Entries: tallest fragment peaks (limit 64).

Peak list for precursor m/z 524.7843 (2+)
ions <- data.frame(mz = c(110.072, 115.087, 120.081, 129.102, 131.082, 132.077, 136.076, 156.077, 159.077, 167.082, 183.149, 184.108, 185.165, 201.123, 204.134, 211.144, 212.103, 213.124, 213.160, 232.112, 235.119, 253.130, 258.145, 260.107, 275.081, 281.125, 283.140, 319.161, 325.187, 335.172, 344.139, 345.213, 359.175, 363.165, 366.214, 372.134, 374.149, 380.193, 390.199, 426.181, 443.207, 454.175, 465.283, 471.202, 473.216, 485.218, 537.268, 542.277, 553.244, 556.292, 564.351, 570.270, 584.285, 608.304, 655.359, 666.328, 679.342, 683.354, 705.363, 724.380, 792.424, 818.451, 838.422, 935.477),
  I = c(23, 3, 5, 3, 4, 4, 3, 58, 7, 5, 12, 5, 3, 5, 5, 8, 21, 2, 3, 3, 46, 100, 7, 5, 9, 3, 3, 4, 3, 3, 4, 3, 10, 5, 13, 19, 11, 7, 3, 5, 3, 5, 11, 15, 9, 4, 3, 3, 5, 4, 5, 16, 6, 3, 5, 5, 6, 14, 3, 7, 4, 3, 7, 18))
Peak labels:
  156.077 y1
  253.130 y2
  366.214 y3
  465.283 y4
  564.351 y5
  724.380 y6
  838.422 y7
  935.477 y8
  211.144 b2
  325.187 b3
  485.218 b4
  584.285 b5
  683.354 b6
  235.119 y2-H2O
  666.328 b6-NH3
  183.149 a2
  556.292 a5
  655.359 a6
  184.108 internal PN-CO
  185.165 internal VL-CO
  212.103 internal PN
  213.160 internal VL
  232.112 internal C(cam)V-CO
  260.107 internal C(cam)V
  275.081 internal NC(cam)
  359.175 internal C(cam)VV
  372.134 internal PNC(cam)
  374.149 internal NC(cam)V
  471.202 internal PNC(cam)V
  473.216 internal NC(cam)VV
  570.270 internal PNC(cam)VV
  110.072 H immonium
Match: LPNC(cam)VVLPH - 99%
PTMs: carbamidomethylation on C4; Calculated mass: 1047.5535 Da; Precursor mass error: +0.5 ppm; Matched intensity: 79%; Bonds covered: 8 of 8; Precursor neutral mass: 1047.554 Da

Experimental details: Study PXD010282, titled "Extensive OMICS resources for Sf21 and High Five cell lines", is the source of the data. The study covers Spodoptera frugiperda and Trichoplusia ni. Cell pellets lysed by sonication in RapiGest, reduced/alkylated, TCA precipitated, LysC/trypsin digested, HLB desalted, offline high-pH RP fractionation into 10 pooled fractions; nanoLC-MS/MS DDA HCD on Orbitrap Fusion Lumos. Conditions of this sample: strain: Sf21; material: cells; extract: tryptic peptides, high pH reversed-phase prefractionated; method: MaxQuant Andromeda peak list, HCD FTMS. Proteolysis: trypsin. Charge deconvolution was applied to those fragments whose charge was readable.